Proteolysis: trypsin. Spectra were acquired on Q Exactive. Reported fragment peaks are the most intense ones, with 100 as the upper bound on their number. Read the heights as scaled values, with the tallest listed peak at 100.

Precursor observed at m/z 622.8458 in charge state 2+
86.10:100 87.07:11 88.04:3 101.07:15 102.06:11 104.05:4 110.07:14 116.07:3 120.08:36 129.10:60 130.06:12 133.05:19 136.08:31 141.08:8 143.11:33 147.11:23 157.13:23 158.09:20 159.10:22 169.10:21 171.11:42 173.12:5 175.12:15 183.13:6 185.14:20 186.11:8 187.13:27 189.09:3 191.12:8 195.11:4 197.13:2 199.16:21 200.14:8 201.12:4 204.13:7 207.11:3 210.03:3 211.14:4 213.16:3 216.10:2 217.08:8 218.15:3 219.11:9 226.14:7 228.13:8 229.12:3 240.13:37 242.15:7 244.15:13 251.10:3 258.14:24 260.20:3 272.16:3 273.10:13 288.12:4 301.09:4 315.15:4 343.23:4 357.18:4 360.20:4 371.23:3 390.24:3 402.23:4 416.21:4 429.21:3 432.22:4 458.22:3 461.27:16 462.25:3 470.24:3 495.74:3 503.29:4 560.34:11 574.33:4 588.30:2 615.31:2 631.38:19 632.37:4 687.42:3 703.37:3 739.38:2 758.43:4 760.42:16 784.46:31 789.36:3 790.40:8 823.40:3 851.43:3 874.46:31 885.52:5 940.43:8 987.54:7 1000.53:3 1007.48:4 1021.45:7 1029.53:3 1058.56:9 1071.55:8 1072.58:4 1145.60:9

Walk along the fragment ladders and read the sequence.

The precursor, m/z 622.8458 with charge state 2+, has neutral mass 1243.677 Da.

y-ion series, C-terminus onward, starting at 19.018 (water plus a proton):
y1 147.11: +128.09 = K
y? 390.24: +243.13 = perhaps D + K, or R + S (order unknown)
y? 461.27: +71.03 = A
y? 560.34: +99.07 = V
y? 631.38: +71.04 = A
y? 760.42: +129.04 = E
y? 874.46: +114.04 = N
y? 987.54: +113.08 = L/I
y? 1145.60: +158.06 = perhaps A + S, or G + T (order unknown)
From the last y ion up to MH+: 99.08 = V

Reading from the N-terminal end, the b series starts at a proton (1.007):
b? 258.14: +257.13 = perhaps A + W, or E + K, or R + T (order unknown)
b? 371.23: +113.09 = L/I

From these steps alone: V[158.06]LNEAVA[243.13]K. Mass does not tell L from I, so L stands for either.

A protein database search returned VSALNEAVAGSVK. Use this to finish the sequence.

158.06: SA, 158.069 by calculation
243.13: GSV, 243.122 by calculation
The peptide's calculated mass is 1243.677 Da.

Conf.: high
Ion assignments:
86.10,imm L/I
102.06,imm E
129.10,y1-H2O
147.11,y1
216.10,internal-AGS
228.13,internal-VAG
240.13,b3-H2O
242.15,internal-AVA
258.14,b3
272.16,y6-NH3^2
343.23,a4
357.18,internal-LNE
371.23,b4
390.24,y4
461.27,y5
560.34,y6
631.38,y7
760.42,y8
874.46,y9
987.54,y10
1145.60,y12